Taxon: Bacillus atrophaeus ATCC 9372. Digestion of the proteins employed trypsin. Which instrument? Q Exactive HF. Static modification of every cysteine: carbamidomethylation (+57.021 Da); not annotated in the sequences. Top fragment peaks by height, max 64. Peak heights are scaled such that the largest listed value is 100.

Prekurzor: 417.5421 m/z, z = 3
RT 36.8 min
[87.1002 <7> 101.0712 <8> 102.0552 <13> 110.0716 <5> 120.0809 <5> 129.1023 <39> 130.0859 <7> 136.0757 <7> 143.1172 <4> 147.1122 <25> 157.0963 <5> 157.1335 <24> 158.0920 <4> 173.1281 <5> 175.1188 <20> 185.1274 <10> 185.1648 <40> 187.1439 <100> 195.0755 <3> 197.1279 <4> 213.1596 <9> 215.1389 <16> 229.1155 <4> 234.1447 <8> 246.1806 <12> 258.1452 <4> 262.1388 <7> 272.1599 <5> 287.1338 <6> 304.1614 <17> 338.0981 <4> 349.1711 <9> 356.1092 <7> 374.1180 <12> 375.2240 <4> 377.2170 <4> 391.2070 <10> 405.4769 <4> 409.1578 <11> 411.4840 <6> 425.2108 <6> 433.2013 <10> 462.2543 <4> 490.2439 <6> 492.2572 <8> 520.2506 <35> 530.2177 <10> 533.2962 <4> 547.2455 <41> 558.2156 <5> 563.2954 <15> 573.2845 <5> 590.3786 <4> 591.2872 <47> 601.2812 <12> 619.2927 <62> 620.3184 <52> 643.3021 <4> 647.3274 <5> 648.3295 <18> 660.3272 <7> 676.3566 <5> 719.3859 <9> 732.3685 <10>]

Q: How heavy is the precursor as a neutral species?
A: 1249.604 Da, which is the difference m/z − 1.00728 multiplied by 3.

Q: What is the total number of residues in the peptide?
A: 10 residues.

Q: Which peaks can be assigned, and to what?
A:
175.1188	y1
304.1614	y2
433.2013	y3
547.2455	y4
660.3272	y5
391.2070	b3
520.2506	b4
591.2872	b5
158.0920	y1-NH3
287.1338	y2-NH3
530.2177	y4-NH3
643.3021	y5-NH3
492.2572	a4
563.2954	a5
102.0552	E immonium
120.0809	F immonium

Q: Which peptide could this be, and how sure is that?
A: RSFEALNEER
Match probability: 0.99

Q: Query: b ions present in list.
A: b3, b4 and b5.